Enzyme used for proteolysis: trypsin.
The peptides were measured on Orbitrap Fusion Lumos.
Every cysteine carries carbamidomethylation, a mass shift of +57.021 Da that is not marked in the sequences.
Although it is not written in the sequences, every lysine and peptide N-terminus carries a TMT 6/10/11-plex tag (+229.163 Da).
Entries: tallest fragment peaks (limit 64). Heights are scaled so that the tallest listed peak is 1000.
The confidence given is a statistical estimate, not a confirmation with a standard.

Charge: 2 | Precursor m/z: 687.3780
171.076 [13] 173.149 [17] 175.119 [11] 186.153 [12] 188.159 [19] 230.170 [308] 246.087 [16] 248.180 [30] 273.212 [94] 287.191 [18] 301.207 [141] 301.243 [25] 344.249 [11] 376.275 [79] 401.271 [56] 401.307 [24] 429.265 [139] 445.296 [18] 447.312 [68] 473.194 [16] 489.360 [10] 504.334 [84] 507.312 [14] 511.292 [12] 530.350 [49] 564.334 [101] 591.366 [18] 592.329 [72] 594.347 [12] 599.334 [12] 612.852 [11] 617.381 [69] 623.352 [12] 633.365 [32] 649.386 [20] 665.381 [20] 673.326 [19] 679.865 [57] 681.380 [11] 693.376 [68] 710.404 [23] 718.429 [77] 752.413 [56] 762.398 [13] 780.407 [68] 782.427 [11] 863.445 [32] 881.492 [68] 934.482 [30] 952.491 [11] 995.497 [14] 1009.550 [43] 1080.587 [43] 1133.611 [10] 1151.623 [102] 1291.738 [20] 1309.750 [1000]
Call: AQYTSM[Oxidation]AK
ID confidence: 0.99
PTMs: oxidation on M6
Elemental formula: C54[13C]8H102N12[15N]2O18S
Calculated mass: 1372.7426 Da
Mass error: -0.9 ppm
Explained intensity: 49%
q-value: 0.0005
Observed mass: 1372.741 Da
Order taken from the database: none
Peak identities: {"y1 +K": 376.28, "y2 +A": 447.31, "y3 +M[Oxidation]": 594.35, "y4 +S": 681.38, "y5 +T": 782.43, "b1 +A": 301.21, "b2 +Q": 429.27, "b3 +Y": 592.33, "b4 +T": 693.38, "b5 +S": 780.41, "y3-CH4SO": 530.35, "y4-CH4SO": 617.38, "y5-CH4SO": 718.43, "y6-CH4SO": 881.49, "y7-CH4SO": 1009.55, "b5-H2O": 762.40, "b6-CH4SO": 863.45, "b7-CH4SO": 934.48, "a1": 273.21, "a2": 401.27, "a3": 564.33, "a4": 665.38, "a5": 752.41, "tag ion": 230.17}